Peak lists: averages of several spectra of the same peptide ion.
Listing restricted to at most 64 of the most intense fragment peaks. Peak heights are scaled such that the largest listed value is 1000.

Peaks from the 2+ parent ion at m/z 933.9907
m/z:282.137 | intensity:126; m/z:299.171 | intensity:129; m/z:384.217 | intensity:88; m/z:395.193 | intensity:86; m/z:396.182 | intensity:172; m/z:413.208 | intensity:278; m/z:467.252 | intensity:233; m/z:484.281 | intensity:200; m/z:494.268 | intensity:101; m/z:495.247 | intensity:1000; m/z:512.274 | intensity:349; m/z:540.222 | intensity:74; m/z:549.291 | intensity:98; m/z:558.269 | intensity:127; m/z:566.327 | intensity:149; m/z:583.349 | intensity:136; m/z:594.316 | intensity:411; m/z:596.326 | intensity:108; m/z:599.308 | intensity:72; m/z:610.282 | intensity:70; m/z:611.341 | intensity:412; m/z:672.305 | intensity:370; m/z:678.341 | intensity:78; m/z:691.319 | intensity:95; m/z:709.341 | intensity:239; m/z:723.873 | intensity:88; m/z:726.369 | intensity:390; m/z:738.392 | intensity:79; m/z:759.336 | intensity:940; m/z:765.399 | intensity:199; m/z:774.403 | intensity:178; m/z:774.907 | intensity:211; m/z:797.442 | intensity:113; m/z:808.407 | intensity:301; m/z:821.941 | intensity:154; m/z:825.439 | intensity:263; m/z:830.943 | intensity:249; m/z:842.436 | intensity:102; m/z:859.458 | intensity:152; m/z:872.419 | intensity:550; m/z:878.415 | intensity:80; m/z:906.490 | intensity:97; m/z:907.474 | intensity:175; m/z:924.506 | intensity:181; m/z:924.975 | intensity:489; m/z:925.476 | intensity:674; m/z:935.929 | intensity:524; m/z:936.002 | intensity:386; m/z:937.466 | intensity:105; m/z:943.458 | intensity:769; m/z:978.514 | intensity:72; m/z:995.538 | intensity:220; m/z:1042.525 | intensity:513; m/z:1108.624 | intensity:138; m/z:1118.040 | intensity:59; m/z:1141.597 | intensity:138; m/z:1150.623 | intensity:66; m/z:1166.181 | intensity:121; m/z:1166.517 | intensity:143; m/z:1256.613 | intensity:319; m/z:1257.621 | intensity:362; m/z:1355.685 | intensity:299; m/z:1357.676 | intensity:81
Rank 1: QGLNVVDVVALSGGHTIGM
Match confidence: 99%
Next best: n/a
Modified residues: none
Elemental formula: C80H135N23O26S
Monoisotopic mass: 1865.9669 Da
Explained intensity: 83%
Backbone bonds with an ion: 15 of 18
Residues the ladder does not order: Q1-L3
Labelled peaks:
* 282.137 = b3-17
* 299.171 = b3
* 384.217 = GLNV internal
* 395.193 = b4-18
* 396.182 = b4-17
* 413.208 = b4
* 484.281 = a5
* 494.268 = b5-18
* 495.247 = b5-17
* 512.274 = b5
* 558.269 = y5
* 583.349 = a6
* 594.316 = b6-17
* 611.341 = b6
* 672.305 = y7
* 678.341 = y14^2
* 709.341 = b7-17
* 723.873 = b15^2
* 726.369 = b7
* 759.336 = y8
* 765.399 = b16-18^2
* 774.403 = b16^2
* 774.907 = b16^2 13C
* 797.442 = a8
* 808.407 = b8-17
* 821.941 = b17-18^2
* 825.439 = b8
* 830.943 = b17^2
* 859.458 = b18^2
* 872.419 = y9
* 906.490 = b9-18
* 907.474 = b9-17
* 924.506 = b9
* 924.975 = precursor-18^2
* 925.476 = precursor-17^2
* 943.458 = y10
* 978.514 = b10-17
* 995.538 = b10
* 1042.525 = y11
* 1108.624 = b11
* 1141.597 = y12
* 1256.613 = y13
* 1257.621 = y13 13C
* 1355.685 = y14

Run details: The sample was prepared from Zea mays. Fragmentation method: CID.